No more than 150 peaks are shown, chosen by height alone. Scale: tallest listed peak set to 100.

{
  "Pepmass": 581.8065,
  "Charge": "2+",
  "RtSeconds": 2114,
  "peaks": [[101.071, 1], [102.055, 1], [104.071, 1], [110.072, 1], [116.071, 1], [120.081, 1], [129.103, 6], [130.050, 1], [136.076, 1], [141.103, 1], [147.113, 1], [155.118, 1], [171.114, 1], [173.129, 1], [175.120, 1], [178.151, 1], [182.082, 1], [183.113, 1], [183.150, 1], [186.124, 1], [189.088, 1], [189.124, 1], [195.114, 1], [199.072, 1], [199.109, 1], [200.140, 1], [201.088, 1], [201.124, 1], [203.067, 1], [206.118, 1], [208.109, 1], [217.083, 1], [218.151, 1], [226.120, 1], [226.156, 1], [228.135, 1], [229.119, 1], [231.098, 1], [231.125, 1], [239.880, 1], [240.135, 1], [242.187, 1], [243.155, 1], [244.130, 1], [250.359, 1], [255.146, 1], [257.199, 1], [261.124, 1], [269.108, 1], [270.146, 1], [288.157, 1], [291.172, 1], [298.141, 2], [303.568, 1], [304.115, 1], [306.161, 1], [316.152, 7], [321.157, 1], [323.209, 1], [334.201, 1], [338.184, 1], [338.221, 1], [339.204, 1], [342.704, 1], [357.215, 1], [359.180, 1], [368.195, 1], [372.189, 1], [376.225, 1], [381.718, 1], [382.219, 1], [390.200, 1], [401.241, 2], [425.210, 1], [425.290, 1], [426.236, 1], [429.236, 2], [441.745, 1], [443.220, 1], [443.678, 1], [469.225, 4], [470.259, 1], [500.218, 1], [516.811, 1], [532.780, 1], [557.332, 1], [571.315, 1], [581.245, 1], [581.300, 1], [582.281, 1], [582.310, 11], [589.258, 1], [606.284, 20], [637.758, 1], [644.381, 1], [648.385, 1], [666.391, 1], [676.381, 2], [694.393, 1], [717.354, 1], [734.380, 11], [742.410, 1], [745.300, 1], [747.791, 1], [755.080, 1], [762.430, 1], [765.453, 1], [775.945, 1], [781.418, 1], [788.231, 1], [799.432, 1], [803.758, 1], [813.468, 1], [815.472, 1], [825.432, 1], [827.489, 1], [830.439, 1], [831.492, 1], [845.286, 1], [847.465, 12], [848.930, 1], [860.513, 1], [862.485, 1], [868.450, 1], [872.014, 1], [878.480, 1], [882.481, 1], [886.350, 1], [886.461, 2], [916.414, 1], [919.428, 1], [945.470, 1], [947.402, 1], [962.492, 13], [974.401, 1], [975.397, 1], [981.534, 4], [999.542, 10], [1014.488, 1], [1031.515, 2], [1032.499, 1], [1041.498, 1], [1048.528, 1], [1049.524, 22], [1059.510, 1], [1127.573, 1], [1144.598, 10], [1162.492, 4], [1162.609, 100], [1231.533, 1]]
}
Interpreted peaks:
ion	m/z
y1 +Y	182.082
y2 +R	338.184
y3 +M	469.225
y4 +H	606.284
y5 +K	734.380
y6 +L	847.465
y7 +D	962.492
y8 +S	1049.524
b2 +LS	201.124
b3 +D	316.152
b4 +L	429.236
b5 +K	557.332
b6 +H	694.393
b7 +M	825.432
b8 +R	981.534
y2-NH3	321.157
y4-NH3	589.258
y5-NH3	717.354
y5-NH3++	359.180
y6-NH3	830.439
y7-NH3	945.470
y8-H2O	1031.515
y8-NH3	1032.499
b2-H2O	183.113
b3-H2O	298.141
b6-H2O	676.381
a2	173.129
a3	288.157
a4	401.241
p	1162.609
int. SD	203.067
int. DL	229.119
int. LK	242.187
int. HM	269.108
int. DLK	357.215
int. HMR	425.210
imm(H)	110.072
imm(Y)	136.076
Peptide candidates:
1. LSDLKHMRY: 99%
Elemental formula: C51H83N15O14S
Share of listed intensity explained: 75%
Backbone bonds with an ion: 8 of 8
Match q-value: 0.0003
Taxon: Homo sapiens

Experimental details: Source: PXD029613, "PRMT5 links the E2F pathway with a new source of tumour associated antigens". The sample analysed here came from Homo sapiens. Conditions of this sample: strain: HCT116; material: colon cancer cells. Protease treatment was omitted before the peptides were measured. Run on Orbitrap Fusion Lumos.